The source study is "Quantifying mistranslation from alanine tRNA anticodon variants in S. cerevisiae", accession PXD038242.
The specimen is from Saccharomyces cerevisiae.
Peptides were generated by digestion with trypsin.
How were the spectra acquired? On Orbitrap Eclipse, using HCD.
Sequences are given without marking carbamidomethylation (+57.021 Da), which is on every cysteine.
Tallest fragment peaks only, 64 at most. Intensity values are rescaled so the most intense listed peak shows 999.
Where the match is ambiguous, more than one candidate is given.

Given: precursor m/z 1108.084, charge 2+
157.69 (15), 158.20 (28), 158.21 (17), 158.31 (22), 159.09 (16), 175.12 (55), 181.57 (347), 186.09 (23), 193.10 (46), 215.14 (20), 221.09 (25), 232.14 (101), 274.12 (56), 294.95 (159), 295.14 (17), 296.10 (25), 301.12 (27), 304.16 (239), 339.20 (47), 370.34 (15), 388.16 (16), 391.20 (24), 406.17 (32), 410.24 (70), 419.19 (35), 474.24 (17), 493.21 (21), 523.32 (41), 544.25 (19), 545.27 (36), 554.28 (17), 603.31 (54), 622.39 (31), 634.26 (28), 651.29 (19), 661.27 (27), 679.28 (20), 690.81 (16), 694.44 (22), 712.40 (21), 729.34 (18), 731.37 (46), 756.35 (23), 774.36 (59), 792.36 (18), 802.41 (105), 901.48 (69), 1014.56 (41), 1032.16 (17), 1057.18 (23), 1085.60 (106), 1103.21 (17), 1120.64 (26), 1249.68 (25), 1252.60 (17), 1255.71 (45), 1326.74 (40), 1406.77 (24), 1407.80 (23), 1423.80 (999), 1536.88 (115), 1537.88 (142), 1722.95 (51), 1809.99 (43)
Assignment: GYGQSWLPAK[Acetyl]ALVAQAIDER
Confidence: high
Mods: acetylation on K10 | Intensity explained: 71% | Backbone bonds with an ion: 16 of 19 | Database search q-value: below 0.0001 | Source protein: MYG1 protein YER156C (YER156C, P40093) | Observed mass: 2214.153 Da | Order taken from the database: G1-Y2, G3-Q4, A16-I17
Marked peaks:
159.09  immonium W
175.12  y1
186.09  int GQ
193.10  a2
221.09  b2
274.12  int SW
304.16  y2
339.20  int PAK[Acetyl]
388.16  b4-H2O
406.17  b4
410.24  int PAK[Acetyl]A
419.19  y3
493.21  b5
523.32  int PAK[Acetyl]AL
603.31  y5
622.39  int PAK[Acetyl]ALV
651.29  a6
661.27  b6-H2O
679.28  b6
712.40  y13^2
731.37  y6
774.36  b7-H2O
792.36  b7
802.41  y7
901.48  y8
1014.56  y9
1085.60  y10
1255.71  y11
1326.74  y12
1406.77  y13-NH3
1423.80  y13
1536.88  y14
1537.88  y14 13C
1722.95  y15
1809.99  y16